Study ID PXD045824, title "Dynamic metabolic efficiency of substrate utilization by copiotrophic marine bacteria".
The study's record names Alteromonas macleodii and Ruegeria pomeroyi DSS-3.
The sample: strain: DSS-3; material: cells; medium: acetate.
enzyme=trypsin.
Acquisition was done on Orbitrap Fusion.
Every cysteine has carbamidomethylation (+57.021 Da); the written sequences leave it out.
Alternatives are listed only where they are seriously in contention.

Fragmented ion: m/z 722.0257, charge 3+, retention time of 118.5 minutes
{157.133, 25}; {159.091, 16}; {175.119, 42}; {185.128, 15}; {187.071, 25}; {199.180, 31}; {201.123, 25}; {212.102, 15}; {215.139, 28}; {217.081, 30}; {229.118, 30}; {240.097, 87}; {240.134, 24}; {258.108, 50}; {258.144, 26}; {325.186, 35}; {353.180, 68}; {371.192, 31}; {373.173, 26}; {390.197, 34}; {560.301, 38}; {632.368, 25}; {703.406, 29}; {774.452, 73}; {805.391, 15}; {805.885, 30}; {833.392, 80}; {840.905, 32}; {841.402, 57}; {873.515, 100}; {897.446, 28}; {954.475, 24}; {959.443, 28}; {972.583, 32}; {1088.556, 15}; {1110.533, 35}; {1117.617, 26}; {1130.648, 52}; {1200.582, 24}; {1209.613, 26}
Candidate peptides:
1. EQLLADADVVAALGTDGINEK, carrying a sodium ion in place of a proton (+21.982 Da) at an undetermined site	0.40
Observed mass: 2163.055 Da
Fragment matches:
  390.197 y3
  560.301 y5
  833.392 y8
  1088.556 y11
  805.391 y16++
  840.905 y17++
  897.446 y18++
  258.108 b2
  371.192 b3
  258.144 y2-H2O
  373.173 y3-NH3
  240.097 b2-H2O
  353.180 b3-H2O
  959.443 b9-H2O
  1200.582 b12-H2O
  157.133 internal LA-CO
  185.128 internal LA
  187.071 internal AD
  217.081 internal TD
  841.402 y17++ iso1